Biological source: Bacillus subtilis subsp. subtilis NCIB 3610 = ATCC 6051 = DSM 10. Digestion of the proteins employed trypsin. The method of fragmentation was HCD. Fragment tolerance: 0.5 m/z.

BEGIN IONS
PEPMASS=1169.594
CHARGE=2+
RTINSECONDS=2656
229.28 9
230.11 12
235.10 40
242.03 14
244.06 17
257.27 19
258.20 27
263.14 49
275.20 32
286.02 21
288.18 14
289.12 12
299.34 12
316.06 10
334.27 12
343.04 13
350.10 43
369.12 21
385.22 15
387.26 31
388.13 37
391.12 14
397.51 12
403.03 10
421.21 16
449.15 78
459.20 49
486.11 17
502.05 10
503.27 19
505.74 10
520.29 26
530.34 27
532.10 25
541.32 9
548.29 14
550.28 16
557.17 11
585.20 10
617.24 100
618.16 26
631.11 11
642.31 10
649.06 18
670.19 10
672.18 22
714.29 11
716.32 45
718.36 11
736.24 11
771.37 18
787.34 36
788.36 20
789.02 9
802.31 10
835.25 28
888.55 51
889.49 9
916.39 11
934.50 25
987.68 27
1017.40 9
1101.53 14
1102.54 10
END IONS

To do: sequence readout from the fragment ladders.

The precursor ion (m/z 1169.594, charge 2+) has a neutral mass of 2337.173 Da.

Take water plus a proton (19.018) as the start and read the y series from the C-terminus:
y2 275.20: +256.18 = tentatively K/Q + K/Q
y3 388.13: +112.93 = L/I
y4 459.20: +71.07 = A
y5 530.34: +71.14 = A
y6 617.24: +86.90 = S
y7 716.32: +99.08 = V
y8 787.34: +71.02 = A
y9 888.55: +101.21 = T
y10 987.68: +99.13 = V
y11 1101.53: +113.85 = N
From: last y ion; to: whole peptide (MH+); difference: 1236.65 = unidentified residues

From a start of one proton (1.007), the b ions read from the N-terminal end:
b2 263.14: +262.13 = a gap that may be D + F, or D + M(+15.99), or M + M, or V + Y (this step gives no order)
b3 334.27: +71.13 = A
b4 449.15: +114.88 = D
b5 548.29: +99.14 = V
b? 835.25: +286.96 = a gap that may be M + R, or T + W (this step gives no order)
b? 934.50: +99.25 = V

The complement of y 1101.53 lies 303.16 from b 934.50: a gap that may be F + R, or M(+15.99) + R (this step gives no order)

What the steps support is [gap 262.13]ADV[gap 286.96]V[gap 303.16]NVTAVSAAL[gap 256.18]; they leave the rest open. Each L may be isoleucine.

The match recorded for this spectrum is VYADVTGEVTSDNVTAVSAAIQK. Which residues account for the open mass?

VY accounts for the 262.13 gap (calc. 262.132).
TGE accounts for the 286.96 gap (calc. 287.112).
TSD accounts for the 303.16 gap (calc. 303.107).
QK accounts for the 256.18 gap (calc. 256.154).
The peptide's calculated mass is 2337.170 Da.

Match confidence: very high, 99%
Fragment annotation:
y2 275.20
y3 388.13
y4 459.20
y5 530.34
y6 617.24
y7 716.32
y8 787.34
y9 888.55
y10 987.68
y11 1101.53
b2 263.14
b3 334.27
b4 449.15
b5 548.29
b8 835.25
b9 934.50
y2-NH3 258.20
b3-H2O 316.06
b9-H2O 916.39
b10-H2O 1017.40
a2 235.10
a4 421.21
a5 520.29
y6 isotope 618.16
y8 isotope 788.36
y9 isotope 889.49
y11 isotope 1102.54